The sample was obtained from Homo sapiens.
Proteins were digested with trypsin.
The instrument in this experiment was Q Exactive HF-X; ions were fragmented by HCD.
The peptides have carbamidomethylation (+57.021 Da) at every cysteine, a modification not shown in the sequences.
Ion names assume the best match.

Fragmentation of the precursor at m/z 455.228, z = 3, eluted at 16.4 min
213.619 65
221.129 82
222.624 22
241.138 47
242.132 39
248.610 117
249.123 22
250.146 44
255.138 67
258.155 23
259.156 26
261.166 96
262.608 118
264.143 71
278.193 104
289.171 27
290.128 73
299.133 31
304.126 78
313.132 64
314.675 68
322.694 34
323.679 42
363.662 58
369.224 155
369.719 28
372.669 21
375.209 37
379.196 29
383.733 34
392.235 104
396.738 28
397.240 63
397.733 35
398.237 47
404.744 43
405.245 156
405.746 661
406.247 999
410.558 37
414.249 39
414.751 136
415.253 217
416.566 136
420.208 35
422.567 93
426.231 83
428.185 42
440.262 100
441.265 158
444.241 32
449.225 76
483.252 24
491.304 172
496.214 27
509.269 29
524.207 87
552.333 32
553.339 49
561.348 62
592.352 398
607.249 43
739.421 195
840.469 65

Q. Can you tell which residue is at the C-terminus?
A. Arginine, symbol R.

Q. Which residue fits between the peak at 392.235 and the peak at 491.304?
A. For a gap of 99.069, the match is valine (V), with residue mass 99.068.

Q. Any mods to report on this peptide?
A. Yes. Modification entry: a heavy SILAC label on R1, phosphorylation on S2 and a heavy SILAC label on R11.

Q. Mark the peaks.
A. 278.193 = y2 +PR(+6), 392.235 = y3 +N, 491.304 = y4 +V, 592.352 = y5 +T, 739.421 = y6 +F, 840.469 = y7 +T, 524.207 = b4, 262.608 = b4^2+, 313.132 = b5^2+ +T, 261.166 = y2-NH3, 375.209 = y3-NH3, 509.269 = y9-NH3^2+, 289.171 = b3-H3PO4, 426.231 = b4-H3PO4, 213.619 = b4-H3PO4^2+, 607.249 = b5-H2O, 264.143 = b5-H3PO4^2+, 304.126 = b5-H2O^2+, 428.185 = b7-H2O^2+, 496.214 = a4, 422.567 = precursor-H3PO4^3+, 449.225 = precursor-H2O^3+

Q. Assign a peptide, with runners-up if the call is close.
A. R(+6)S(ph)GHTFTVNPR(+6)
Estimated confidence: 99%

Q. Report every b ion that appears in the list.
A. b4 and b5.

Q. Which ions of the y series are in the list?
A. y2, y3, y4, y5, y6 and y7.